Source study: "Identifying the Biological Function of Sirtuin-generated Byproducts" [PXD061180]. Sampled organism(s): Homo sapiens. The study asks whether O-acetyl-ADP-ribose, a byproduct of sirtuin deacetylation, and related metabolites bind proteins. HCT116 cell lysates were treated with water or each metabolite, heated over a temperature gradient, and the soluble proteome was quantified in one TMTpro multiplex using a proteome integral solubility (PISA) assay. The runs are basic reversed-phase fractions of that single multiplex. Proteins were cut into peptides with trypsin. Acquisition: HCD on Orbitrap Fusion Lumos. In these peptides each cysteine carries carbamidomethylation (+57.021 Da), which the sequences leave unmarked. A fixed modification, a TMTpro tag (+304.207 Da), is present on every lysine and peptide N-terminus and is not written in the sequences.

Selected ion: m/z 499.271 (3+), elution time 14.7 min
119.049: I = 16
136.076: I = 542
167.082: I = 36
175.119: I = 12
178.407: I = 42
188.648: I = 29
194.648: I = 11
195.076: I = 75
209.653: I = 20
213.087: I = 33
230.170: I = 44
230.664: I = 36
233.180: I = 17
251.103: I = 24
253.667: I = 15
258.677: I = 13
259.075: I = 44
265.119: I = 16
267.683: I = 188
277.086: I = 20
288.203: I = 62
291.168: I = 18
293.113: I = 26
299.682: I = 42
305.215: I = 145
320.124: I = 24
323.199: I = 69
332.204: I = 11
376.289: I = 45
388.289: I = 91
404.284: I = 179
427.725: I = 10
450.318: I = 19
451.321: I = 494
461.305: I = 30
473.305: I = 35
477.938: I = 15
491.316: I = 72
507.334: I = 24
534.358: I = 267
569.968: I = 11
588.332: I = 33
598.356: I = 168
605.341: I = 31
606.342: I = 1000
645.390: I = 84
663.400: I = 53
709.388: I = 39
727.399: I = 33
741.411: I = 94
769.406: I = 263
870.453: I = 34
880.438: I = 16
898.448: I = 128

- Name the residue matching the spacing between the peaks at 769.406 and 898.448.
  gap=129.042; residue=glutamate (E); residue mass=129.043

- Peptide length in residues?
  It has 7 residues.

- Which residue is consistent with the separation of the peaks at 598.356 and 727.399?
  Observed difference: 129.043. Matching residue: glutamate (E). Residue mass: 129.043.

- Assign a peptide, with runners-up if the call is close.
  VSDYEM(ox)K
Conf.: 0.99

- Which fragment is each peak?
  606.342 b3, 136.076 immonium Y, 451.321 y1, 534.358 y2-CH4SO, 769.406 b4, 267.683 y2-CH4SO++, 404.284 b1, 598.356 y2, 305.215 cleaved tag, 898.448 b5, 741.411 a4, 491.316 b2, 663.400 y3-CH4SO, 376.289 a1, 259.075 internal EM(ox)-H2O, 299.682 y2++, 709.388 y3-H2O, 473.305 b2-H2O, 870.453 a5, 588.332 b3-H2O, 727.399 y3, 293.113 internal YE, 277.086 internal EM(ox), 291.168 y2-NH3++, 265.119 internal YE-CO, 880.438 b5-H2O, 477.938 prec-CH4SO+++

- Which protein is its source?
  Proliferating cell nuclear antigen (PCNA, P12004), residues 111 to 117.

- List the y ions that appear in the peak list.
  y1, y2 and y3.